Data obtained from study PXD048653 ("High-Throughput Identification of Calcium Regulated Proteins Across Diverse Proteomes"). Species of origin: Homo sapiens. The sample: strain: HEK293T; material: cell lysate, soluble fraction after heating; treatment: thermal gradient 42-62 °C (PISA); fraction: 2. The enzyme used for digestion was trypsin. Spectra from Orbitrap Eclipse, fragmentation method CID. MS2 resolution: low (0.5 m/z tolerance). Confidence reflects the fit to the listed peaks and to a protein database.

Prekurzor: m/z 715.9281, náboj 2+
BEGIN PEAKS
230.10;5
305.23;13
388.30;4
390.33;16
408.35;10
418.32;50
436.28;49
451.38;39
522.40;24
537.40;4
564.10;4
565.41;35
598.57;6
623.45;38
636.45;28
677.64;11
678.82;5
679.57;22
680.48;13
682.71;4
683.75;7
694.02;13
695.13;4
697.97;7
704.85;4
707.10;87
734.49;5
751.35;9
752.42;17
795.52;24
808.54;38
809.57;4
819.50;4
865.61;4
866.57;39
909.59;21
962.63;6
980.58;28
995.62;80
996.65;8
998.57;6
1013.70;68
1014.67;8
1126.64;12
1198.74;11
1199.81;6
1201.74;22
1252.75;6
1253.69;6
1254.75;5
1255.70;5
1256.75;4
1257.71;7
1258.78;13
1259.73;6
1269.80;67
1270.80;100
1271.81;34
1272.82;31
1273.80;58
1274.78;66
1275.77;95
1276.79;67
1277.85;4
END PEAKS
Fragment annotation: 451.38 = y1 +K(tmtpro); 522.40 = y2 +A; 623.45 = y3 +T; 752.42 = y4 +E; 866.57 = y5 +N; 1013.70 = y6 +F; 418.32 = b1 +(tmtpro)-L; 565.41 = b2 +F; 679.57 = b3 +N; 808.54 = b4 +E; 909.59 = b5 +T; 980.58 = b6 +A; 734.49 = y4-H2O; 962.63 = b6-H2O; 390.33 = a1; 537.40 = a2; 707.10 = p-H2O^2; 680.48 = b3+i; 809.57 = b4+i; 1014.67 = y6+i
Peptide call: (tmtpro)-LFNETAK(tmtpro)
How sure: firm, 99%
Monoisotopic mass: 1429.8426 Da
Explained intensity: 37%
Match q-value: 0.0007
Protein: Small kinetochore-associated protein (KNSTRN, Q9Y448)
Residues the ladder does not order: none